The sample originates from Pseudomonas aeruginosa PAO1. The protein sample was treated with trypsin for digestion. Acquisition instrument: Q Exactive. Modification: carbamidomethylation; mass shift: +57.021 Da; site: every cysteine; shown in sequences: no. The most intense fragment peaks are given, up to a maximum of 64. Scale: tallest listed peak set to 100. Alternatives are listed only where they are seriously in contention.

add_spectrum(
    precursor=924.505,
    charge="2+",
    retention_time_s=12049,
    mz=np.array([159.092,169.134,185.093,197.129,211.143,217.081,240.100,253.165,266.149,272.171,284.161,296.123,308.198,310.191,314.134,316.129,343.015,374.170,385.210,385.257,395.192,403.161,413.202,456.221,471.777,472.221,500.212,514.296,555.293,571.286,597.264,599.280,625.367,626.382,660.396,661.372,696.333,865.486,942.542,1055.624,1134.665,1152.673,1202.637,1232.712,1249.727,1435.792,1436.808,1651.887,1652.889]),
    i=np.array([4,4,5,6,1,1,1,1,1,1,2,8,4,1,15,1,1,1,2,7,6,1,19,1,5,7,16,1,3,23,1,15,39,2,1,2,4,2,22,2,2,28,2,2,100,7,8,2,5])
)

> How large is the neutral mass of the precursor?
(m/z − 1.00728) × 2 = 1846.995 Da.

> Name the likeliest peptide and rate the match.
VPSEWPPLPALFELRP [99%]

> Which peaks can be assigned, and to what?
272.171 y2
385.257 y3
514.296 y4
661.372 y5
942.542 y8
471.777 y8++
1055.624 y9
1152.673 y10
1249.727 y11
625.367 y11++
1435.792 y12
1651.887 y14
197.129 b2
284.161 b3
413.202 b4
599.280 b5
696.333 b6
1134.665 y10-H2O
1232.712 y11-NH3
266.149 b3-H2O
395.192 b4-H2O
169.134 a2
385.210 a4
571.286 a5
185.093 int. PS
211.143 int. PL
217.081 int. SE
296.123 int. PSE-H2O
308.198 int. PPL
314.134 int. PSE
316.129 int. EW
403.161 int. SEW
500.212 int. PSEW
597.264 int. PSEWP
159.092 immonium W

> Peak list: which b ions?
b2, b3, b4, b5 and b6.

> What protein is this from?
Uncharacterized protein (PA3515, Q9HY94), residues 342 to 357.

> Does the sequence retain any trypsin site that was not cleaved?
Zero missed sites.